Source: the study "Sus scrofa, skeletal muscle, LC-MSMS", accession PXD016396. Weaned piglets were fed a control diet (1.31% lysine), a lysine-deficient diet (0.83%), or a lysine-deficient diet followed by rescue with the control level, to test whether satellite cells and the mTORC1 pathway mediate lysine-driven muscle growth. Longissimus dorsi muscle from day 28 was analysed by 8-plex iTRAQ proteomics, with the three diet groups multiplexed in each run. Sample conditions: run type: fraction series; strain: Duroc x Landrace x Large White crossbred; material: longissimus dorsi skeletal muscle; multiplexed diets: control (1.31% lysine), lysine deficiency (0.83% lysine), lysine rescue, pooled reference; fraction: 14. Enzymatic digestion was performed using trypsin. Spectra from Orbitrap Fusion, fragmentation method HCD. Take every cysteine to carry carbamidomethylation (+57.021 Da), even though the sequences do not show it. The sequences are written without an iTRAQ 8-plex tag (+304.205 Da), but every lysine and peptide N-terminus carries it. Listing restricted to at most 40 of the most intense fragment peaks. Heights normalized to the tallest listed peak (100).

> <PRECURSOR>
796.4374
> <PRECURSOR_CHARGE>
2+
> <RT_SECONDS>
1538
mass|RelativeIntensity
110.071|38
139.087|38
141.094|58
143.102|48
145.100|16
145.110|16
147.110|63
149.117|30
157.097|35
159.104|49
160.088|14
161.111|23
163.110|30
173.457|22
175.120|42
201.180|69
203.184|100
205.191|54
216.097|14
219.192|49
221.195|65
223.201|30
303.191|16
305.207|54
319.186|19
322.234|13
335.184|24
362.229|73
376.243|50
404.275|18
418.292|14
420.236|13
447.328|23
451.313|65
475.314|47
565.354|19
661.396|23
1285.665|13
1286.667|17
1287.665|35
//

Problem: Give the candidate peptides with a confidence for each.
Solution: GIWHNDNK
Est. probability: 0.98

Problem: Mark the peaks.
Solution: 362.229 -> b1; 451.313 -> y1; 305.207 -> whole tag; 475.314 -> b2; 110.071 -> H immonium; 661.396 -> b3; 565.354 -> y2

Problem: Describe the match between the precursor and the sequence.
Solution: The calculated value is m/z 796.4437, and the resulting error is -7.9 ppm.

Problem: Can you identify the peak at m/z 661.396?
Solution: At m/z 661.396: b3, corresponding to the first 3 residues (GIW), charge 1+.

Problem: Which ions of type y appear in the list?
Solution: y1 and y2.

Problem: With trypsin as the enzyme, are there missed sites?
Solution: None were missed.